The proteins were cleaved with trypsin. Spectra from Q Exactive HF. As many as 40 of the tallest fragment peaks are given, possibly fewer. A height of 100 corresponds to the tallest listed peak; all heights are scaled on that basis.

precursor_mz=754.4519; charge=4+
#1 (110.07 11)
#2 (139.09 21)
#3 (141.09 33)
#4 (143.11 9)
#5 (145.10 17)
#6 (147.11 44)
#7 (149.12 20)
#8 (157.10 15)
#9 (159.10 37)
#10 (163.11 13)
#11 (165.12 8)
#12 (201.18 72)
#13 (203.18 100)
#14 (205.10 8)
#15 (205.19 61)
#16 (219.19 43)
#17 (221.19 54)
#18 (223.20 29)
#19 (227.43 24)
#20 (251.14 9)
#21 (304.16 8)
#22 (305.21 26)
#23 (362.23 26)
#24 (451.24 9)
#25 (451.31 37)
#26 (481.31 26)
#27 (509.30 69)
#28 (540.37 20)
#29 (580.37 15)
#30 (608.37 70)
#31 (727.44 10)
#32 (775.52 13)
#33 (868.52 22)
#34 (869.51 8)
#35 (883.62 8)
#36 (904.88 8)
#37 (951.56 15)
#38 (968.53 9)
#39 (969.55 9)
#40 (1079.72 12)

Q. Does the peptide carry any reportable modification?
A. Yep: an iTRAQ 8-plex tag on the N-terminus, an iTRAQ 8-plex tag on K8, an iTRAQ 8-plex tag on K14 and an iTRAQ 8-plex tag on K15.

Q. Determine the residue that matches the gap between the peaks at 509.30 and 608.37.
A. The observed gap, 99.07, agrees with the residue mass of valine (V), 99.07.

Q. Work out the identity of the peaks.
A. 305.21: tag ion, 362.23: b1+, 451.31: y1+, 481.31: a2+, 509.30: b2+, 540.37: y4++, 580.37: a3+, 608.37: b3+, 868.52: b5+, 883.62: y2+, 951.56: b6-H2O+, 968.53: b11++, 969.55: b6+, 1079.72: y4+

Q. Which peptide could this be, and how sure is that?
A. [iTRAQ8plex]-GFVFITFK[iTRAQ8plex]EEEPVK[iTRAQ8plex]K[iTRAQ8plex]
Estimated probability: 99%

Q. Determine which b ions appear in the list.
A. b1, b2, b3, b5, b6 and b11.

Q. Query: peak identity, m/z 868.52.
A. The annotation at m/z 868.52 is b5+, which stands for the first 5 residues (GFVFI), charge 1+.